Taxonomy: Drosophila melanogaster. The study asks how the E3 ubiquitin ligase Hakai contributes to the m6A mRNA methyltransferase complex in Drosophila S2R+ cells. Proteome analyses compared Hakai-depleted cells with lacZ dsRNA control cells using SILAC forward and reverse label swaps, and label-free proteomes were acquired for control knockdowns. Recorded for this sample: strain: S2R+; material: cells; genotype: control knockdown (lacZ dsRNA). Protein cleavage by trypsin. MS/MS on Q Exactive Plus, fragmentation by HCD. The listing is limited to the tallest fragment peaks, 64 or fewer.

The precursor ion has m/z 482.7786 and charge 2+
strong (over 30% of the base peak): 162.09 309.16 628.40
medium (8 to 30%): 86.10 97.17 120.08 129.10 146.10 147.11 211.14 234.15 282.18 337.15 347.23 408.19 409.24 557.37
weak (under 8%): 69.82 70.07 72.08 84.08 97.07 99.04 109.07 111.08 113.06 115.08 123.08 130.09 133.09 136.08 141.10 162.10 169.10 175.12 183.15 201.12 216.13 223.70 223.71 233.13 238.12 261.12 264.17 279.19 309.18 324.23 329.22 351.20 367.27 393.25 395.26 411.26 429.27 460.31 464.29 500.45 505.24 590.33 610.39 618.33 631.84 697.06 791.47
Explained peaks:
| m/z | ion |
|---|---|
| 147.11 | y(1) +K |
| 234.15 | y(2) +S |
| 347.23 | y(3) +L |
| 460.31 | y(4) +I |
| 557.37 | y(5) +P |
| 279.19 | y(5)²⁺ |
| 628.40 | y(6) +A |
| 791.47 | y(7) +Y |
| 337.15 | b(2) +[Delta:H(2)C(2)]-FY |
| 408.19 | b(3) +A |
| 505.24 | b(4) +P |
| 618.33 | b(5) +I |
| 129.10 | y(1)-H2O |
| 130.09 | y(1)-NH3 |
| 216.13 | y(2)-H2O |
| 329.22 | y(3)-H2O |
| 610.39 | y(6)-H2O |
| 146.10 | a(1) |
| 309.16 | a(2) |
| 590.33 | a(5) |
| 141.10 | AP-CO internal |
| 169.10 | AP internal |
| 183.15 | PI-CO internal |
| 201.12 | LS internal |
| 211.14 | PI internal |
| 282.18 | API internal |
| 324.23 | PIL internal |
| 395.26 | APIL internal |
| 411.26 | PILS internal |
| 70.07 | Imm-P |
| 84.08 | Imm-K-NH3 |
| 86.10 | Imm-L/I |
| 120.08 | Imm-F |
| 136.08 | Imm-Y |
Possible peptides:
1. [Delta:H(2)C(2)]-FYAPILSK (strong)
Calculated monoisotopic mass: 963.5430 Da | Precursor mass error: -0.3 ppm | Intensity explained: 80% | Stretches of unproven order: none